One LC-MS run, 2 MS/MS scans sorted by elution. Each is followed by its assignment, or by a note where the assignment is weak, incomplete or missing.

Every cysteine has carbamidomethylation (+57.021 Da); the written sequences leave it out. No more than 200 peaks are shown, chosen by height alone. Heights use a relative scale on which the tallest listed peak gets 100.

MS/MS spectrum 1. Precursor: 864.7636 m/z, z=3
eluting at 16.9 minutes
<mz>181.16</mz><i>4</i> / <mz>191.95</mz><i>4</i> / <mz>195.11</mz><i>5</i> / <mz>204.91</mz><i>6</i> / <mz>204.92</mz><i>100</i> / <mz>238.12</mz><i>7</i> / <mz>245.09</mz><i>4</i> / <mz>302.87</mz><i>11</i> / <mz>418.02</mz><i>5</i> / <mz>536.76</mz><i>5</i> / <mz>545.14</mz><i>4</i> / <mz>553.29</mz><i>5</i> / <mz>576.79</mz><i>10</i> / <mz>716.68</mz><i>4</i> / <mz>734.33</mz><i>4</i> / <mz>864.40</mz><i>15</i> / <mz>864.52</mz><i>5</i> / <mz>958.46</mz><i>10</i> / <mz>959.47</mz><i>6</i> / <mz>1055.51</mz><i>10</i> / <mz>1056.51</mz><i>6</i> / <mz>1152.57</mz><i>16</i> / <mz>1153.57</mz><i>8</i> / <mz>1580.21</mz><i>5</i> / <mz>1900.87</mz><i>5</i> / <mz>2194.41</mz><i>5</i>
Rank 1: M[Oxidation]PPAPSHPVGPVPSAPPPPEQMQTK via the M+2 peak
Chance of being right: 0.50
Other candidates: other 0.50
Matched peaks: 245.09: b2, 576.79: y10^2, 734.33: b7, 958.46: y8, 959.47: y8 isotope, 1055.51: y9, 1056.51: y9 isotope, 1152.57: y10, 1153.57: y10 isotope

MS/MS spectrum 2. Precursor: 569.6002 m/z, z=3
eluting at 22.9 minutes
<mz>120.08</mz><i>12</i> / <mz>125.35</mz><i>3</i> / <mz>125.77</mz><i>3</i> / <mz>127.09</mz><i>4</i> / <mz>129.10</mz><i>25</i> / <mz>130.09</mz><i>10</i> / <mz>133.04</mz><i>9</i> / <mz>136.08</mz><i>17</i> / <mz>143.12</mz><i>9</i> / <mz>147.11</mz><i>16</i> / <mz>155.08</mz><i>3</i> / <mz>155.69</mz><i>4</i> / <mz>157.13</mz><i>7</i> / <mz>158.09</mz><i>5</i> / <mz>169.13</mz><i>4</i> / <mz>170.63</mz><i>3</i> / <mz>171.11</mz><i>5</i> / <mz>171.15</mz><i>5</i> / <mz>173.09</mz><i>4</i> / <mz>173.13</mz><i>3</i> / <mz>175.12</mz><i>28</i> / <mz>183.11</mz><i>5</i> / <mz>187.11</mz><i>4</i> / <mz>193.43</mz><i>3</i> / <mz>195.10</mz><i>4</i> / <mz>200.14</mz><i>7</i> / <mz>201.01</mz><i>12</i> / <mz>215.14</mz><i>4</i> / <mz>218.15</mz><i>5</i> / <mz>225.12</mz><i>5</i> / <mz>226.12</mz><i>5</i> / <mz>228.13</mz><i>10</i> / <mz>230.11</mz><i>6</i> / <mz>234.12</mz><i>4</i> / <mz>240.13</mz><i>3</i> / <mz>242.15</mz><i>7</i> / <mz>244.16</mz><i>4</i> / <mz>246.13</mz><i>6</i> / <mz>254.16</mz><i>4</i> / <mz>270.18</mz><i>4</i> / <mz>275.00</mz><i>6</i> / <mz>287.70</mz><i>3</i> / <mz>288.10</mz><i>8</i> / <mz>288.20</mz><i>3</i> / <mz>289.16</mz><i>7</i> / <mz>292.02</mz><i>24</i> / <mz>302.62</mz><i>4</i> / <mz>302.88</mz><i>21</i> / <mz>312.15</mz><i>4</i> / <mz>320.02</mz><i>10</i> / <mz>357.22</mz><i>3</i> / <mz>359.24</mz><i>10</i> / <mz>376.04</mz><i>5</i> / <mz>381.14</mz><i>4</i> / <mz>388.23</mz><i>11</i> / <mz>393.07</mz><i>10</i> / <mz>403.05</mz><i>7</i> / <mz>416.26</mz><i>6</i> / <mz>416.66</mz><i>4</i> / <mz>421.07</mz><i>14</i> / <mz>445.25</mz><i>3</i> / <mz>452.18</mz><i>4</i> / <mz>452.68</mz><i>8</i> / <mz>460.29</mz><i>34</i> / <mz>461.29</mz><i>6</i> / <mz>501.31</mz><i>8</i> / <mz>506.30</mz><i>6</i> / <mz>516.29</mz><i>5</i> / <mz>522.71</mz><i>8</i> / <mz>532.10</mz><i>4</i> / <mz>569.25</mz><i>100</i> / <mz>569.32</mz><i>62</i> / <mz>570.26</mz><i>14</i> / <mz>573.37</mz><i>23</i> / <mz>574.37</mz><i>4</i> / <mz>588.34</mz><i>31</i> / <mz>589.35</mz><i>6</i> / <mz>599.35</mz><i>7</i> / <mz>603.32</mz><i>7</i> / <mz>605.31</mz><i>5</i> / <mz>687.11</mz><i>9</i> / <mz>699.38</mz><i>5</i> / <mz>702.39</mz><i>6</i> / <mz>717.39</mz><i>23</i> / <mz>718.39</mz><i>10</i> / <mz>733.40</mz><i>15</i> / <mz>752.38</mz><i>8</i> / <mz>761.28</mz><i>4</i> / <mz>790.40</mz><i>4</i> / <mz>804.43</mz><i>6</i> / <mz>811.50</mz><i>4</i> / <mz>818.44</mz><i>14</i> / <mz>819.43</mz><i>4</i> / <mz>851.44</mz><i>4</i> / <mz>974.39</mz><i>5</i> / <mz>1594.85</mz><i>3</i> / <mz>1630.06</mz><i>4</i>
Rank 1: LQISHEAAACITALR with an iron(III) ion in place of three protons (+52.911 Da) (unlocalised)
Chance of being right: 0.90
Matched peaks: 133.04: immonium C(cam), 158.09: y1-NH3, 175.12: y1, 225.12: b2-NH3, 242.15: b2, 288.20: y2, 359.24: y3, 381.14: b6^2, 416.66: b7^2, 452.18: b8^2, 460.29: y4, 461.29: y4 isotope, 573.37: y5, 574.37: y5 isotope, 733.40: y6, 761.28: b6, 804.43: y7, 974.39: b9

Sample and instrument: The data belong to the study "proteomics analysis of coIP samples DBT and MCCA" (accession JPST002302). The sample material stems from Mus musculus. Conditions of this sample: genotype: wild type; treatment: anti-DBT antibody pull-down. Protease for the digest: trypsin. Instrument and fragmentation method: Q Exactive, HCD.